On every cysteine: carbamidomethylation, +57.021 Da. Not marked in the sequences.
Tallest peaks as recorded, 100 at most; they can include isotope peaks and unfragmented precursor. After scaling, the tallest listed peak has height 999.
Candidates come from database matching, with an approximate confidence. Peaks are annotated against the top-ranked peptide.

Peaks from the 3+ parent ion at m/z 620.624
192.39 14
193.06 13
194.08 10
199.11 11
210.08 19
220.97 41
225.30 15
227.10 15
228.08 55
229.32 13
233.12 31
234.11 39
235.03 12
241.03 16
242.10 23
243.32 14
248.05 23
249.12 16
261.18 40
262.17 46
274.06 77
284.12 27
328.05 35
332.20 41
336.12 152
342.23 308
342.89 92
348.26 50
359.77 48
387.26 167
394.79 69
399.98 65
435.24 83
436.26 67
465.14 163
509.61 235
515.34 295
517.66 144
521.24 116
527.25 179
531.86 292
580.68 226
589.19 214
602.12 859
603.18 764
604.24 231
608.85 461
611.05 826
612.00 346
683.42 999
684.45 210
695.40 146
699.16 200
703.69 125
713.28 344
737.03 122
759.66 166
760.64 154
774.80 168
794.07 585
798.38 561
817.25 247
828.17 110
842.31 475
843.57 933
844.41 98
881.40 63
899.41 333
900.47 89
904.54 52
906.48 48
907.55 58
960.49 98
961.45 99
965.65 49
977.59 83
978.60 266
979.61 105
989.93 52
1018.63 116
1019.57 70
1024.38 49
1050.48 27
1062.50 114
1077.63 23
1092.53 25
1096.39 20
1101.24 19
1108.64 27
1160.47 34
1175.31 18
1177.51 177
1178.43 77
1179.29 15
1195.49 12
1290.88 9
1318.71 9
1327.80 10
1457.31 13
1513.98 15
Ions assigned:
m/z 683.42: y6
m/z 843.57: b15^2
m/z 794.07: b14^2
m/z 798.38: y7
m/z 842.31: b7
m/z 713.28: b6
m/z 899.41: b8
m/z 342.23: y6^2
m/z 515.34: y4
m/z 531.86: b9^2
m/z 817.25: y14^2
m/z 509.61: y9^2
m/z 580.68: b10-18^2 or b10-17^2
m/z 589.19: b10^2
m/z 684.45: y6 iso1
m/z 527.25: b5
m/z 1177.51: b10
m/z 387.26: y3
m/z 1018.63: y9
m/z 1062.50: b9
m/z 961.45: y8
m/z 900.47: b8 iso1
m/z 1178.43: b10 iso1
m/z 274.06: y2
m/z 1019.57: y9 iso1
m/z 399.98: y7^2
m/z 881.40: b8-18
m/z 228.08: b2
m/z 1160.47: b10-17
Call: [Delta:H(2)C(2)]-SNPDSWEGYDPAQLVR
Est. probability: 0.85
Could also be: another sequence or form (prob. 0.15)
Explained intensity: 51%; Bonds covered: 11 of 15; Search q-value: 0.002

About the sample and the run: Material from Arabidopsis thaliana was analysed. Protease: trypsin. Tandem mass spectra were obtained on LTQ Orbitrap Velos. Expect fragment mass errors of up to 0.5 m/z.